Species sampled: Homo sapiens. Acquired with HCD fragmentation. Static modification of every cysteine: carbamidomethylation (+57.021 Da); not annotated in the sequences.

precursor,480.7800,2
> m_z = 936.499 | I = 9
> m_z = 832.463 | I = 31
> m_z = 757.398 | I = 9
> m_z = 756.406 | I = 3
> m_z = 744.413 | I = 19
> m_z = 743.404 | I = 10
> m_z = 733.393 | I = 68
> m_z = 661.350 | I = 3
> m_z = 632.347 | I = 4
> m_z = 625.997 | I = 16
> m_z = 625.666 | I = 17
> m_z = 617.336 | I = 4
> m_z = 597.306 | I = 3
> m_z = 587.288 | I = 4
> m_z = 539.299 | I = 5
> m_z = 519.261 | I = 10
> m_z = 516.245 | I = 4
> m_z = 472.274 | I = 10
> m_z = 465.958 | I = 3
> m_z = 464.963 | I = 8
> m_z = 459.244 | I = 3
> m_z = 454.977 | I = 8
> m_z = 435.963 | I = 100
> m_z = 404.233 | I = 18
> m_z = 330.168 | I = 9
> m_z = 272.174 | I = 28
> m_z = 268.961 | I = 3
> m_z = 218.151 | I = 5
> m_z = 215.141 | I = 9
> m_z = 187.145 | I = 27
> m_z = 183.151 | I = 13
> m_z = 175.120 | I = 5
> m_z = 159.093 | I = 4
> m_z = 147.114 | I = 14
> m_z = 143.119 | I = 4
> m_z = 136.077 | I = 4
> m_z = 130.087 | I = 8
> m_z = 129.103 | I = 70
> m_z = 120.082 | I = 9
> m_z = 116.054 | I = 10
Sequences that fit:
1) KVTLDWAK (strong)
Elemental formula: C45H73N11O12
Precursor error: +1.5 ppm
Matched intensity: 42%
Species: Homo sapiens
Order not fixed by the main ion series: none
Fragment ions:
129.103,y1-H2O
130.087,y1-NH3
147.114,y1
159.093,immonium W
218.151,y2
330.168,internal TLD
404.233,y3
472.274,p-NH3(2+)
519.261,y4
632.347,y5
733.393,y6
832.463,y7